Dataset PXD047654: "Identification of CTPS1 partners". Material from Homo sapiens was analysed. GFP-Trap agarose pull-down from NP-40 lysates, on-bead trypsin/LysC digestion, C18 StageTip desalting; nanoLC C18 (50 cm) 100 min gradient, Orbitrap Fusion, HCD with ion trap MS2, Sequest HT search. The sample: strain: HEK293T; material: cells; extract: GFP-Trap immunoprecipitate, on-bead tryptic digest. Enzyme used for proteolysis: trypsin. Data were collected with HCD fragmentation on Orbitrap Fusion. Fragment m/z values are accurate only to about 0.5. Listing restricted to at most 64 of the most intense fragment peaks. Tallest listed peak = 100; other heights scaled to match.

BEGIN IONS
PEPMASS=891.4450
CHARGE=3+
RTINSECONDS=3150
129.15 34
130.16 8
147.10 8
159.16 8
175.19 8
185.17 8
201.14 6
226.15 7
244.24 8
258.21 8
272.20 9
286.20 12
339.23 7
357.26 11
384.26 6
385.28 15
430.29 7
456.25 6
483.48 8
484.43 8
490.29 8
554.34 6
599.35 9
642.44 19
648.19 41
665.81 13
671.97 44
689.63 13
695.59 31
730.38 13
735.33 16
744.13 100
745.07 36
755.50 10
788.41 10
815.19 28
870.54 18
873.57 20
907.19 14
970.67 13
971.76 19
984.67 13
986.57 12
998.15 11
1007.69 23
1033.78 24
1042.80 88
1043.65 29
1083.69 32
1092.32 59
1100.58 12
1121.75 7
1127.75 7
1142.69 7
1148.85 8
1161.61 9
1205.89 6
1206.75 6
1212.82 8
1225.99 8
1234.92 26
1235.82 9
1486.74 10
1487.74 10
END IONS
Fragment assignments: y3-18 = 244.24; a4 = 357.26; b4 = 385.28; b6 = 642.44; y8 = 730.38; b13(2+) = 735.33; b7 = 755.50; b9 = 970.67; b18(2+) = 1007.69; b19(2+) = 1042.80; b10 = 1083.69; b20(2+) = 1092.32; b23(2+) = 1234.92
Candidate: TPGEEKINTLKEEN[Deamidated]TQEAAVLNGVS (weak); else TPGEEKINTLKEENTQ[Deamidated]EAAVLNGVS (very weak); else TPGEEKINTLKEENTQEAAVLN[Deamidated]GVS (very weak)
Protein match: RNA-binding protein FXR1 (FXR1, P51114)
Protein's organism: Homo sapiens